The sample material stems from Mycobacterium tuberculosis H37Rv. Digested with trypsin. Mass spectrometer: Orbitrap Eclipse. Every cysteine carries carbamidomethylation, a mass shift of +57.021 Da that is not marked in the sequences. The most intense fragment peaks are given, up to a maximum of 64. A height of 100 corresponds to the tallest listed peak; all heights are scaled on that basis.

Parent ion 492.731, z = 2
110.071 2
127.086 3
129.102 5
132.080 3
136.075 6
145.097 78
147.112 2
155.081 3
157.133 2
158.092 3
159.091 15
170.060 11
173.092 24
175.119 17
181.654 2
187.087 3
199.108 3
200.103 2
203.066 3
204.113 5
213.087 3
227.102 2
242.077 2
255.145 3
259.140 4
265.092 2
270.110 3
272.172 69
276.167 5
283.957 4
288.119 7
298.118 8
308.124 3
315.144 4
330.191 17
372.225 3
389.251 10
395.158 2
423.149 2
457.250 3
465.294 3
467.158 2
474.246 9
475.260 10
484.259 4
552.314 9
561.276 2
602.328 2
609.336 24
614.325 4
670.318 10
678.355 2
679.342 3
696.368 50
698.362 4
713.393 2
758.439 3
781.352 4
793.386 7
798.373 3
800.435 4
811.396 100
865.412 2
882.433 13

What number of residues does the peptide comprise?
8 residues in total.

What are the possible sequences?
{"WQGEPDPR": "near certain, 99%"}

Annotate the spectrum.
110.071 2 none
127.086 3 none
129.102 5 none
132.080 3 none
136.075 6 none
145.097 78 none
147.112 2 none
155.081 3 none
157.133 2 none
158.092 3 y1-NH3
159.091 15 imm W
170.060 11 none
173.092 24 none
175.119 17 y1
181.654 2 none
187.087 3 none
199.108 3 none
200.103 2 none
203.066 3 none
204.113 5 none
213.087 3 none
227.102 2 none
242.077 2 none
255.145 3 y2-NH3
259.140 4 none
265.092 2 none
270.110 3 none
272.172 69 y2
276.167 5 none
283.957 4 none
288.119 7 none
298.118 8 b2-NH3
308.124 3 none
315.144 4 b2
330.191 17 none
372.225 3 none
389.251 10 none
395.158 2 none
423.149 2 none
457.250 3 none
465.294 3 none
467.158 2 none
474.246 9 none
475.260 10 none
484.259 4 none
552.314 9 none
561.276 2 none
602.328 2 none
609.336 24 none
614.325 4 none
670.318 10 y6
678.355 2 none
679.342 3 none
696.368 50 none
698.362 4 none
713.393 2 none
758.439 3 none
781.352 4 y7-NH3
793.386 7 none
798.373 3 y7
800.435 4 none
811.396 100 none
865.412 2 none
882.433 13 none
Further peaks fit a co-eluting peptide: TADSGYLTR, charge 2, m/z 492.24; its peaks: b2 173.092, y2 276.167, b3 288.119, y3 389.251, y4 552.314, y5 609.336, y6 696.368, y7 811.396, y8 882.433